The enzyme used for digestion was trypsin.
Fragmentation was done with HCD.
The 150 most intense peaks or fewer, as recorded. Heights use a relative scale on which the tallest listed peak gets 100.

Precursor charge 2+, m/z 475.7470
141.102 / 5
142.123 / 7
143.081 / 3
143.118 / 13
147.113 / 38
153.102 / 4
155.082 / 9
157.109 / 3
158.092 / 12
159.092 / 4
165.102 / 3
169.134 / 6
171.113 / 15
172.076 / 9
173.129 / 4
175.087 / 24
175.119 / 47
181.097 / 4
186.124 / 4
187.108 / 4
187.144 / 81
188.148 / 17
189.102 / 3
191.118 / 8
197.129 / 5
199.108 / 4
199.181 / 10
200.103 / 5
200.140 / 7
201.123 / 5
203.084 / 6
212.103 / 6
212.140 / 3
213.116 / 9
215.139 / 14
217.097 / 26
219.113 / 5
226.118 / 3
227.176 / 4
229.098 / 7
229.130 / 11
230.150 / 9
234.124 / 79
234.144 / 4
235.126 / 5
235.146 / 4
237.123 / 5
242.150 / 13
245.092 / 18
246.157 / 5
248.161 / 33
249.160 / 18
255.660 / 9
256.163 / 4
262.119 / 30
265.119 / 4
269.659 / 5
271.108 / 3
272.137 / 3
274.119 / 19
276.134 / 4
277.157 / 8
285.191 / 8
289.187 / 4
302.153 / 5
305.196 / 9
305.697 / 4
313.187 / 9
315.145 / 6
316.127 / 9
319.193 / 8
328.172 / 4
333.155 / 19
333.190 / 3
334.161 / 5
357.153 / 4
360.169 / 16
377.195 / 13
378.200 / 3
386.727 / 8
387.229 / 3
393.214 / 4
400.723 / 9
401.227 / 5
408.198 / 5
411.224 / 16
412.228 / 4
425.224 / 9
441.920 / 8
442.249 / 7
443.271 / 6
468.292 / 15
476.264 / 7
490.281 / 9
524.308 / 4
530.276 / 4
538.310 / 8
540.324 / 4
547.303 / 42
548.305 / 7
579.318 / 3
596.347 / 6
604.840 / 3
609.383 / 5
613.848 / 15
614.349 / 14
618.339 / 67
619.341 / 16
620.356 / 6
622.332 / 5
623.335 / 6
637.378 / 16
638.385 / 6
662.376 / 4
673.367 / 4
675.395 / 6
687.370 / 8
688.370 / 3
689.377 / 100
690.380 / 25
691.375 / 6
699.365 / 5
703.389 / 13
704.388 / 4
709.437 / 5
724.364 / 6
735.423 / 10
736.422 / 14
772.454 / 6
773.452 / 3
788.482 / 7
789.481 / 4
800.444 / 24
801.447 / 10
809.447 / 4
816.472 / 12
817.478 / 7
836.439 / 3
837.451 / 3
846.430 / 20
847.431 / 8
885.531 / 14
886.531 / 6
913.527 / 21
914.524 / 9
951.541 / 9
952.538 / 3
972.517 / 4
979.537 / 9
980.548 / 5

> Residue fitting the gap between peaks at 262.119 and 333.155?
Difference 71.036, in line with alanine (A) (residue mass 71.037).

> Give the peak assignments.
175.119 -> y1, 246.157 -> y2, 377.195 -> y3, 490.281 -> y4, 547.303 -> y5, 618.339 -> y6, 689.377 -> y7, 836.439 -> y8, 262.119 -> b2, 333.155 -> b3, 157.109 -> y1-H2O, 158.092 -> y1-NH3, 229.130 -> y2-NH3, 360.169 -> y3-NH3, 530.276 -> y5-NH3, 245.092 -> b2-NH3, 315.145 -> b3-H2O, 316.127 -> b3-NH3, 234.124 -> a2, 200.103 -> internal AAG, 242.150 -> internal AGI, 302.153 -> internal GIM, 313.187 -> internal AAGI, 235.126 -> a2 isotope, 334.161 -> b3 isotope, 378.200 -> y3 isotope, 548.305 -> y5 isotope, 619.341 -> y6 isotope, 690.380 -> y7 isotope

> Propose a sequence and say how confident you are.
{"NFAAGIMAR": "99%"}

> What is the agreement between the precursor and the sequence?
Compared with the calculated m/z (475.7475), the error amounts to -1.0 ppm.